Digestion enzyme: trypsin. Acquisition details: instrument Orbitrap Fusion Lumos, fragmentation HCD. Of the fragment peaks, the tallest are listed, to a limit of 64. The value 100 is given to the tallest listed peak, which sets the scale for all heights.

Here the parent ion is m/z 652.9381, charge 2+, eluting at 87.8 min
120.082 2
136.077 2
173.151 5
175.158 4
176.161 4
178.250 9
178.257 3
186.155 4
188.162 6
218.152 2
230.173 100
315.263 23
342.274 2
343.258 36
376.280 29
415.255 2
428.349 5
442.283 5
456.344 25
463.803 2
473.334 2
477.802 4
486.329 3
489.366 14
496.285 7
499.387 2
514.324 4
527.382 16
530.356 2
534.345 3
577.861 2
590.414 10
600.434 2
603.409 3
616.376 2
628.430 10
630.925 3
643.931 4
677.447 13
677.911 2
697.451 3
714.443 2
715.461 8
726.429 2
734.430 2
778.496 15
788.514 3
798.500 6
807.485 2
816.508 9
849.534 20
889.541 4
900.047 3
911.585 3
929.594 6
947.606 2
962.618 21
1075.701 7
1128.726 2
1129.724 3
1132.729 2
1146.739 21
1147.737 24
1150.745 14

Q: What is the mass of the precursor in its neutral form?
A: That works out to 1303.862 Da: (m/z − 1.00728) × 2.

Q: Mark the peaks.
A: y1 = 376.28, y2 = 489.37, y3 = 590.41, y4 = 677.45, b4 = 628.43, b5 = 715.46, b6 = 816.51, b7 = 929.59, b5-H2O = 697.45, b6-H2O = 798.50, b7-H2O = 911.59, a4 = 600.43, a6 = 788.51, prec-H2O^2 = 643.93, whole tag = 230.17

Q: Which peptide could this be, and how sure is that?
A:
1) [+229.1629]-ATLLSTLK[+229.1629], 0.90

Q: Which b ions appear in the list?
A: b4, b5, b6 and b7.